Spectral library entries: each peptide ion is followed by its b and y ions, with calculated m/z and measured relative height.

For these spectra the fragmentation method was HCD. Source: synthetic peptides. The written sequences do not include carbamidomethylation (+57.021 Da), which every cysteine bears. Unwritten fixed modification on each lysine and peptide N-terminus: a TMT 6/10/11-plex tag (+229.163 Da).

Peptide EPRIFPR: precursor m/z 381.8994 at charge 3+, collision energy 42
175.119 75 y1
210.124 2 y3(2+)
272.172 48 y2
306.687 55 b3(2+)
344.716 5 y5(2+)
359.213 100 b1
363.229 7 b4(2+)
393.243 67 y6(2+)
419.240 33 y3
436.763 4 b5(2+)
456.266 7 b2
532.324 42 y4
612.367 3 b3
725.451 3 b4

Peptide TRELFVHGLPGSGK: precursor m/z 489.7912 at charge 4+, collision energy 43
244.163 2 b2(2+)
308.684 7 b3(2+)
331.218 1 b1
337.705 17 y5(2+)
365.226 16 b4(2+)
371.552 13 b7(3+)
376.276 28 y1
390.559 4 b8(3+)
433.297 34 y2
438.761 62 b5(2+)
487.319 4 b2
488.295 100 b6(2+)
520.329 43 y3
556.824 27 b7(2+)
577.351 93 y4
585.335 37 b8(2+)
616.362 3 b3
641.877 1 b9(2+)
674.403 30 y5
729.446 4 b4
876.514 21 b5
975.582 14 b6

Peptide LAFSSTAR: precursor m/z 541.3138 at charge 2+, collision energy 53
175.119 100 y1
246.156 10 y2
343.254 54 b1
347.204 4 y3
414.291 66 b2
434.236 4 y4
521.268 3 y5
561.360 22 b3
648.392 10 b4
668.336 2 y6
735.424 3 b5
739.373 3 y7

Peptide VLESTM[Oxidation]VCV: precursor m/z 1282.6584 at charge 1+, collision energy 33
278.117 12 y2
329.239 65 b1
377.185 4 y3
442.323 55 b2
524.221 2 y4
571.365 100 b3
658.397 53 b4
759.445 73 b5
906.480 45 b6
954.427 2 y8
1005.549 22 b7
1165.579 9 b8

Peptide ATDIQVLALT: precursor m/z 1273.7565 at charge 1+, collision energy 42
301.207 11 b1
402.255 7 b2
517.282 100 b3
630.366 23 b4
758.425 41 b5
857.493 11 b6
970.577 3 b7